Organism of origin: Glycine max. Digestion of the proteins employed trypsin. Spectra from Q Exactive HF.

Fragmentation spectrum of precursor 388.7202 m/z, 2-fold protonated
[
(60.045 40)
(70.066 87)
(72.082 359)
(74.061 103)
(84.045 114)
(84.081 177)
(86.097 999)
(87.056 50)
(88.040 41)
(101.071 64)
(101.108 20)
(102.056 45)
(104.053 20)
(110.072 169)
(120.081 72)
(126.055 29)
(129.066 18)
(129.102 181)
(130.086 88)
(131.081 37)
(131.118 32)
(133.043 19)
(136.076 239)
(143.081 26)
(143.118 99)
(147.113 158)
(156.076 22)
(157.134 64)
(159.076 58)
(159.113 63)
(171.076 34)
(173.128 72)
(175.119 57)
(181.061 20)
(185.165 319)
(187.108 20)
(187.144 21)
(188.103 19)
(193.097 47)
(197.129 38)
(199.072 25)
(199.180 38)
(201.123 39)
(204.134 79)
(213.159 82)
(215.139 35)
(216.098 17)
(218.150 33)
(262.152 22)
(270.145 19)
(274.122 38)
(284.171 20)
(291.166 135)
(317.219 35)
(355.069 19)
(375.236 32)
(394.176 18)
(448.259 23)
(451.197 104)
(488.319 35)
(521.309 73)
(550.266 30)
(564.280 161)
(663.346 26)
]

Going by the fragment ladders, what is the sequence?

A precursor at m/z 388.7202 with charge 2+ means a neutral mass of 775.426 Da.

The y series goes from the C-terminus, and its starting value is water plus a proton (19.018):
y1 147.113: +128.095 = K
y2 204.134: +57.021 = G
y3 291.166: +87.032 = S
y4 451.197: +160.031 = C(+57.02)
y5 564.280: +113.083 = L/I
y6 663.346: +99.066 = V
What remains between the final y ion and the whole peptide (MH+)? 113.09 = L/I

The matching peptide is LVLC[+57.0215]SGK; 775.426 Da is its calculated mass. The steps do not tell L from I, so the letters chosen there are not shown by the ladders.

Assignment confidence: 99%
Fragment ions: Imm-L/I at 86.097 | Imm-V at 72.082 | a2 at 185.165 | y1-H2O at 129.102 | Imm-K-NH3 at 84.081 | y5 at 564.280 | y1 at 147.113 | y3 at 291.166 | y4 at 451.197 | y1-NH3 at 130.086 | b2 at 213.159 | y2 at 204.134 | Imm-S at 60.045 | internal LC[+57.0215] at 274.122 | y6 at 663.346 | Imm-K at 101.108 | y2-NH3 at 187.108 | Imm-C(cam) at 133.043